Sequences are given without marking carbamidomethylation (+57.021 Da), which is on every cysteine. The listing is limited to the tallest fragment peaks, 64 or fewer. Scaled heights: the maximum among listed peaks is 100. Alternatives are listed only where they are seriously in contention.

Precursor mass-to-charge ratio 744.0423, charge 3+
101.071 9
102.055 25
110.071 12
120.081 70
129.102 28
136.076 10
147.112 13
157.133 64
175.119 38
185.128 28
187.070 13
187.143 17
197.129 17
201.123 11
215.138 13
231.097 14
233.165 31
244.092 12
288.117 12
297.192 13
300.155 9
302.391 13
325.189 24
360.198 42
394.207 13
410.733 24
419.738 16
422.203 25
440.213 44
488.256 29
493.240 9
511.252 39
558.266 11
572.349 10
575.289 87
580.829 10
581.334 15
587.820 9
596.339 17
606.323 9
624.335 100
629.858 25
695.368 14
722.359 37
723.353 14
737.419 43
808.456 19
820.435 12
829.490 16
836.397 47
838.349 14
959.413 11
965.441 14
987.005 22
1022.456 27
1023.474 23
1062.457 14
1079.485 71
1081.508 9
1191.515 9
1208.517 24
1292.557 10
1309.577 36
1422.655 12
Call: ALPGGLDAIITEGGENFSQGQR (95%)
Modifications: none; Mass error: +1.1 ppm; Matched intensity: 72%; Backbone bonds with an ion: 15 of 21
Ion assignments:
101.071 Imm-Q
102.055 Imm-E
120.081 Imm-F
157.133 a2
175.119 y1
185.128 b2
187.070 DA internal
187.143 IT-CO internal
197.129 IT-H2O internal
215.138 IT internal
231.097 TE internal
244.092 EN internal
288.117 TEG internal
300.155 LDA internal
325.189 LPGG internal
360.198 y3
440.213 PGGLD internal
488.256 y4
511.252 PGGLDA internal
558.266 y5-NH3
575.289 y5
596.339 a7
606.323 b7-H2O
624.335 b7
695.368 b8
722.359 y6
723.353 y6 isotope
808.456 b9
836.397 y7
965.441 y8
1022.456 y9
1023.474 y9 isotope
1062.457 y10-NH3
1079.485 y10
1208.517 y11
1292.557 y12-NH3
1309.577 y12
1422.655 y13

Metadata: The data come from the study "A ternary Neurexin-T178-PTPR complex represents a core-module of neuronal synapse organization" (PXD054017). The study's record names Mus musculus and Rattus norvegicus. Brain or neuron membrane fractions solubilized in CL-91, affinity-purified, run briefly on SDS-PAGE, lanes cut in two sections, in-gel trypsin digest; nanoLC C18, acetic acid/acetonitrile gradient, Orbitrap Elite (CID top10) or Q Exactive HF-X (HCD top25), positive mode. Experimental condition: material: brain membrane fraction; treatment: none (input membranes); method: Q Exactive HF-X, HCD top25. Proteins were proteolysed with trypsin. The peptide ions were fragmented by HCD.